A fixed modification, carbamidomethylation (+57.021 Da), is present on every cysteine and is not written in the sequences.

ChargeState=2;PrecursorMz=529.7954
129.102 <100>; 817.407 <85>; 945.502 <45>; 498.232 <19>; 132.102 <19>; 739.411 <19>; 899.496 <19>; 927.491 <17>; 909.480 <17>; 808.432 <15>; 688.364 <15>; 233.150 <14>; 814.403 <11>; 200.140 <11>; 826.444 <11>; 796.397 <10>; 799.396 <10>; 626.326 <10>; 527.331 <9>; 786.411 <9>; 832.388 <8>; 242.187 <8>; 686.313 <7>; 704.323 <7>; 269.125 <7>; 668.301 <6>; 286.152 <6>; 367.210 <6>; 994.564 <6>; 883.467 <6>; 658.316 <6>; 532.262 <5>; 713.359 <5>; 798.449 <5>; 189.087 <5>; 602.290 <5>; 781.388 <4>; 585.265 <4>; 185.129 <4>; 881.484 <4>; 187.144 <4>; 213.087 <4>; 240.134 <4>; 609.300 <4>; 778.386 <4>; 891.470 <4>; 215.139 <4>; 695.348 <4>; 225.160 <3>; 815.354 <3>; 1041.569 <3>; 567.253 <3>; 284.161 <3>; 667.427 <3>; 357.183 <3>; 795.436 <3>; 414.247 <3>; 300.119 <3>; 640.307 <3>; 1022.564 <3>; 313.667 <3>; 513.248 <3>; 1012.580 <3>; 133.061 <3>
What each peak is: y(1) 132.102; int. ST 189.087; int. PD 213.087; y(2)-H2O 215.139; b(2)-NH3 225.160; y(2) 233.150; b(2) 242.187; int. ER 286.152; int. PDS 300.119; int. KER 414.247; int. ERPD 498.232; b(4) 527.331; y(5) 532.262; y(6) 688.364; b(6) 739.411; a(7) 798.449; y(7)-H2O 799.396; b(7)-H2O 808.432; y(7) 817.407; b(7) 826.444; a(8) 899.496; b(8)-H2O 909.480; b(8) 927.491; y(8) 945.502
Top hit: LKERPDSTL, 99%
Formula: C45H79N13O16 | Calculated mass: 1057.5768 Da | Error: -0.5 ppm | Explained intensity: 55% | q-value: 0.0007 | Protein: Sodium/potassium-transporting ATPase subunit beta-1 (nkb-1, Q93235) | Protein positions: 104-112 | Protein's organism: Caenorhabditis elegans

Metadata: organism=Caenorhabditis elegans. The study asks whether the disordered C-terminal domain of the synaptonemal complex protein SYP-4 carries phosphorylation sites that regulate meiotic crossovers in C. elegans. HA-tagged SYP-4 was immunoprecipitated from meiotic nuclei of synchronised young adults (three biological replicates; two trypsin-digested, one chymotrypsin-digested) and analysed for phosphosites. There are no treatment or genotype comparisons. Experimental condition: strain: syp-4::ha(ie29); gfp::cosa-1(meIs8); genotype: HA-tagged SYP-4, GFP-tagged COSA-1; material: meiotic nuclei from germline; time: young adult (48 hours after L1); medium: peptone-enriched nematode growth medium with E. coli OP50; treatment: bait: anti-HA antibody (SYP-4::HA); extract: anti-HA immunoprecipitation, in-gel digestion. The digest was prepared with chymotrypsin.